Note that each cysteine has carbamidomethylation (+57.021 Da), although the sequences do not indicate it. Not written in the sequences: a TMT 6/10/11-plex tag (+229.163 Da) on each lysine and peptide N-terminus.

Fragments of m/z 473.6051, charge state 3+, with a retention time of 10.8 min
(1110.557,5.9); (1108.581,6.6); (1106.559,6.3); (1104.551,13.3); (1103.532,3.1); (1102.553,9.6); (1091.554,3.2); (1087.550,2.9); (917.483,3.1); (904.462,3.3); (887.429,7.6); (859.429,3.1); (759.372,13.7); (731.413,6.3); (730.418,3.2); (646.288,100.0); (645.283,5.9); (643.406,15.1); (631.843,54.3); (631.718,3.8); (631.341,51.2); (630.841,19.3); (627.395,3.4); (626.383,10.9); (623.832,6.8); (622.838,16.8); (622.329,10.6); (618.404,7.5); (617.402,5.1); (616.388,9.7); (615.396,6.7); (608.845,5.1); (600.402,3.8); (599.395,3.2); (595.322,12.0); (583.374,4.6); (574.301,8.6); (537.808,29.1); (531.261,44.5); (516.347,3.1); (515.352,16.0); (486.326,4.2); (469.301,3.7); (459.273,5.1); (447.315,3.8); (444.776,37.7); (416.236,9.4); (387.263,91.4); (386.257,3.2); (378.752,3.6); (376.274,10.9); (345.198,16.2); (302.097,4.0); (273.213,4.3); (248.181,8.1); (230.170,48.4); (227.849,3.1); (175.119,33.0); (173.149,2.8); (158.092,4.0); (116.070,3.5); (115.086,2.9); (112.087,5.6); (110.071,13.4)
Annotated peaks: y1 175.12 | y4 2+ 387.26 | y5 2+ 444.78 | y7 2+ 537.81 | b1 345.20 | b2 416.24 | b3 531.26 | b4 646.29 | b5 759.37 | b6 887.43 | y1-NH3 158.09 | y2-NH3 515.35 | y3-NH3 643.41 | y4-NH3 2+ 378.75 | int ADD 302.10 | int QK 486.33 | Imm-R-NH3 112.09 | intact tag 230.17
Sequences that fit:
#1 DADDLQKR (near certain)
Modifications: only the fixed ones | Theoretical neutral mass: 1417.7931 Da | Share of listed intensity explained: 56% | Backbone bonds with an ion: 7 of 7 | Source protein: Apolipoprotein E (APOE, P02649) | Protein positions: 169-176 | Observed mass: 1417.793 Da | Order not shown by the fragments: none

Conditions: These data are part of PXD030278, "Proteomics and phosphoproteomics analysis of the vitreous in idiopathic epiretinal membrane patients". The biological source of the sample is Homo sapiens. The sample: material: vitreous humor. Protease for the digest: trypsin. The spectra come from Orbitrap Exploris 480, and fragmentation was by HCD.